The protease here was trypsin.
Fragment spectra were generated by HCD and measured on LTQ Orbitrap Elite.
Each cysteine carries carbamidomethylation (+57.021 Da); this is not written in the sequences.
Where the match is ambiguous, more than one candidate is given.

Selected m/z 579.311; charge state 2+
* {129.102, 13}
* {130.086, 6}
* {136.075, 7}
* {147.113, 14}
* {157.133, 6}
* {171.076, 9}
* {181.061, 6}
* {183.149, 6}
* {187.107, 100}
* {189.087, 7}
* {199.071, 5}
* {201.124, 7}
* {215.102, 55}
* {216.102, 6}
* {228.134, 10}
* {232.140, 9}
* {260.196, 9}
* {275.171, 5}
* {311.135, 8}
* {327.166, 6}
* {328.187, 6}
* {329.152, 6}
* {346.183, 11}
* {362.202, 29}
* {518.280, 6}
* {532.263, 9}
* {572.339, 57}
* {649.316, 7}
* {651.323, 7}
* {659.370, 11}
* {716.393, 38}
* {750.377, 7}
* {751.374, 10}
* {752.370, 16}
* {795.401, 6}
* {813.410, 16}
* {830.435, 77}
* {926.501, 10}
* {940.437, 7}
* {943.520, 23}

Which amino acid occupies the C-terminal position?
That is lysine (K).

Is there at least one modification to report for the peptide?
Nope.

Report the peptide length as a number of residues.
A total of 11 residues.

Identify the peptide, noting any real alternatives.
1. DVINGSPISQK, high, 99%

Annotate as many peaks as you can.
147.113: y1
275.171: y2
362.202: y3
572.339: y5
659.370: y6
716.393: y7
830.435: y8
943.520: y9
215.102: b2
328.187: b3
129.102: y1-H2O
130.086: y1-NH3
813.410: y8-NH3
926.501: y9-NH3
187.107: a2
201.124: int(IS)
228.134: int(IN)

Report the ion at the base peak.
The peak at m/z 187.107 comes from a2, that is, the first 2 residues (DV), charge 1+, minus CO.

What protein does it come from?
Complement factor H (CFH, P08603), residues 214 to 224.

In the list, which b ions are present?
b2 and b3.

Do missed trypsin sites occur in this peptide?
None were missed.